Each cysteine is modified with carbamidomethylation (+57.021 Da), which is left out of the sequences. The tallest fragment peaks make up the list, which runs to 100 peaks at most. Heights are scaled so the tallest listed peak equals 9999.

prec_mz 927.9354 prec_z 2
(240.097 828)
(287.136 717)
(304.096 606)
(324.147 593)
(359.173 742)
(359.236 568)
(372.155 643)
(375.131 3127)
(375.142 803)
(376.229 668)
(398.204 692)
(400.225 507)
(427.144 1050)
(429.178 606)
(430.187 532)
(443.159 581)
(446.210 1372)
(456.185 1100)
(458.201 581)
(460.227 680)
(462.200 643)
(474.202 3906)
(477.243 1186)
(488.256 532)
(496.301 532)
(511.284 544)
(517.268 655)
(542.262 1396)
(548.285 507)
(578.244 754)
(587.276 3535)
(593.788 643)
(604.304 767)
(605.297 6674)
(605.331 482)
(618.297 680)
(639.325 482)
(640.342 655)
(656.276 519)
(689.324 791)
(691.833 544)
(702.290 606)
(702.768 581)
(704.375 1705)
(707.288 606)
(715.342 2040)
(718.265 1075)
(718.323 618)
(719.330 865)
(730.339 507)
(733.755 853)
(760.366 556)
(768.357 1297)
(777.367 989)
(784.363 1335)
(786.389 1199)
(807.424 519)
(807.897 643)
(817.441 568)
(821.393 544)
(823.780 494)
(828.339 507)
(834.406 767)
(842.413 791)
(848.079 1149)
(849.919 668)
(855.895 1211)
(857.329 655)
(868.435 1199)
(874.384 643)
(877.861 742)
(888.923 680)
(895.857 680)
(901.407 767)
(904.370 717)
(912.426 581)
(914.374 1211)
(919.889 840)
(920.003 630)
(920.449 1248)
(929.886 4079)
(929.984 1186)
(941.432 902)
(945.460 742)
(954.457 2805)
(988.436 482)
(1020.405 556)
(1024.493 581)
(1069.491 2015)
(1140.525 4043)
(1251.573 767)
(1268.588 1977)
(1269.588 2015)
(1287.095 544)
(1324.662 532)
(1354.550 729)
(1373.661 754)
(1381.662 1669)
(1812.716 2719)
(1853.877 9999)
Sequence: DGMAVLQADSYVGASNTR (almost certain, 99%)
Modifications: none
Calculated mass: 1853.8578 Da
Matched intensity: 38%
Identified fragments: 477.243 is y_4; 548.285 is y_5; 605.297 is y_6; 704.375 is y_7; 954.457 is y_9; 1069.491 is y_10; 1140.525 is y_11; 1268.588 is y_12; 1381.662 is y_13; 304.096 is b_3; 375.131 is b_4; 474.202 is b_5; 587.276 is b_6; 715.342 is b_7; 786.389 is b_8; 901.407 is b_9; 988.436 is b_10; 1251.573 is y_12-NH3; 456.185 is b_5-H2O; 768.357 is b_8-H2O; 359.173 is internal GMAV; 1269.588 is y_12 iso1

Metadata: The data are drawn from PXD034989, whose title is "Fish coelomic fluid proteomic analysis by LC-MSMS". Digestion: trypsin. The data come from timsTOF Pro.